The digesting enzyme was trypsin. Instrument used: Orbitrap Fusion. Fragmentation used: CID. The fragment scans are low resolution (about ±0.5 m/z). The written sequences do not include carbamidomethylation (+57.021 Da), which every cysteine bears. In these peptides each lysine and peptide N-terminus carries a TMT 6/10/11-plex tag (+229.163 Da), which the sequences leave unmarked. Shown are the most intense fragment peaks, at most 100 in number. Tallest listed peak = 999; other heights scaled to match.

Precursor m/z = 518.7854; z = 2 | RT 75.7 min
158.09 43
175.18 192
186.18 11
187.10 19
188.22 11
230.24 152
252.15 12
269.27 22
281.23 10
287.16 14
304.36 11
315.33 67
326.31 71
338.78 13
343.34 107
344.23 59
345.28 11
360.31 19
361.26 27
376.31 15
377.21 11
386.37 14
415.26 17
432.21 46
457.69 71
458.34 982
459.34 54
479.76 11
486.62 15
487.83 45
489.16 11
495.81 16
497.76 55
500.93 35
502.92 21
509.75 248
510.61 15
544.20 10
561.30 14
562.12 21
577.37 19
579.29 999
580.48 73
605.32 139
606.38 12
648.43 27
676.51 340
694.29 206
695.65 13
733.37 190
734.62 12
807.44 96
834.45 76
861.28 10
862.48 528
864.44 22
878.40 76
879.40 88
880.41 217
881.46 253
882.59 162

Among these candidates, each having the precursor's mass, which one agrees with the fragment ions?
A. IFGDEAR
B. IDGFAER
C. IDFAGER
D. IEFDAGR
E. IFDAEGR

Answer: C
A count of matched b and y ions gives 4 for A, 8 for B, 12 for C, 5 for D and 8 for E.

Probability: 0.99
Identified fragments:
- y(1)-NH3+, 158.09
- y(1)+, 175.18
- a(1)+, 315.33
- b(1)+, 343.34
- y(3)+, 361.26
- y(4)+, 432.21
- b(2)+, 458.34
- b(2)+ iso1, 459.34
- p-H2O++, 509.75
- y(5)+, 579.29
- y(5)+ iso1, 580.48
- b(3)+, 605.32
- b(3)+ iso1, 606.38
- a(4)+, 648.43
- b(4)+, 676.51
- y(6)+, 694.29
- b(5)+, 733.37
- a(6)+, 834.45
- b(6)+, 862.48